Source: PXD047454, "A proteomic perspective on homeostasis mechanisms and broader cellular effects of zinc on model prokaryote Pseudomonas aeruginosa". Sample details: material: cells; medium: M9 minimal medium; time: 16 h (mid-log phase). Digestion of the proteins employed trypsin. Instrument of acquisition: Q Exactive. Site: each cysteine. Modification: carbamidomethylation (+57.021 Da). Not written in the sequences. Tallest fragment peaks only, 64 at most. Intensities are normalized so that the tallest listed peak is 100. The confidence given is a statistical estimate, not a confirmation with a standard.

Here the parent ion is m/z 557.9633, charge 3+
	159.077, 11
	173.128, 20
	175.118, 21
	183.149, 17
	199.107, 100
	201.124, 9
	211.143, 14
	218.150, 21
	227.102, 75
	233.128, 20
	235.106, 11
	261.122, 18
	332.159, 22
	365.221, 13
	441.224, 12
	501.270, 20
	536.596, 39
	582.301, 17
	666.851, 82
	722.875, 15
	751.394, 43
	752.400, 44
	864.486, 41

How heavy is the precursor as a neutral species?
A neutral mass of 1670.868 Da follows from (m/z − 1.00728) × 3.

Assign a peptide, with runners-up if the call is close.
IPEPYAHLGSLEFAK
Chance of being right: 99%

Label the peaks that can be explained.
218.150 is y2 +AK, 365.221 is y3 +F, 751.394 is y7, 864.486 is y8 +L, 501.270 is y9(2+) +H, 666.851 is y12(2+) +PYA, 211.143 is b2 +IP, 201.124 is y2-NH3, 582.301 is b5-H2O, 183.149 is a2, 199.107 is PE-CO internal, 227.102 is PE internal, 233.128 is PY-CO internal, 235.106 is YA internal, 261.122 is PY internal, 332.159 is PYA internal

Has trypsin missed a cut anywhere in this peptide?
None were missed.